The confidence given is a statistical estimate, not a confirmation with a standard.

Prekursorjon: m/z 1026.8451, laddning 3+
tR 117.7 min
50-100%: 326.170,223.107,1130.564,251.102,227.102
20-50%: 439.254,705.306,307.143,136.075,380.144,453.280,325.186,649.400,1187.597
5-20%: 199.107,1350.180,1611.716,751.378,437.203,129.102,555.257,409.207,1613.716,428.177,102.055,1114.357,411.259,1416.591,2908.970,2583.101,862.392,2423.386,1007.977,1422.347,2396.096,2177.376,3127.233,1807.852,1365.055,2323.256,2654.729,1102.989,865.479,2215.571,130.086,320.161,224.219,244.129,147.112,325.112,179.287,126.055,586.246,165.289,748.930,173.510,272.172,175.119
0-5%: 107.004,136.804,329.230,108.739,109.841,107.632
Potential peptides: {"SYEPEVIPVQKPVPVNEFNC(cam)PVTFC(cam)K with an M+1 precursor": "90%"}
Mods: carbamidomethylation on C20 and carbamidomethylation on C25
Molecular formula: C140H213N33O41S2
Intensity explained: 62%
Bonds covered: 10 of 25
From protein: Zinc finger protein 292 (ZNF292, O60281)
Position in protein: 664-689
Species: Homo sapiens
Order taken from the database: S1-Y2, P4-V6, P8-K11, P12-V13, P14-C20, P21-V22, T23-F24
What each peak is: 102.06 = imm E | 129.10 = y1-18 | 130.09 = y1-17 | 136.08 = imm Y | 147.11 = y1 | 223.11 = a2 | 251.10 = b2 | 307.14 = y2 | 325.19 = internal PVQ | 326.17 = internal PEV | 380.14 = b3 | 439.25 = internal PEVI | 453.28 = internal PVQK | 555.26 = y4 | 649.40 = internal PVQKPV | 705.31 = b6 | 751.38 = y6 | 1130.56 = y19^2 | 1611.72 = y13 | 1807.85 = y15

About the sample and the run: Species: Homo sapiens. The sample: method: strong cation exchange fractionation; extract: strong cation exchange peptide fraction; fraction: SCX fraction 5. Peptides were generated by digestion with trypsin. Dissociation method: HCD.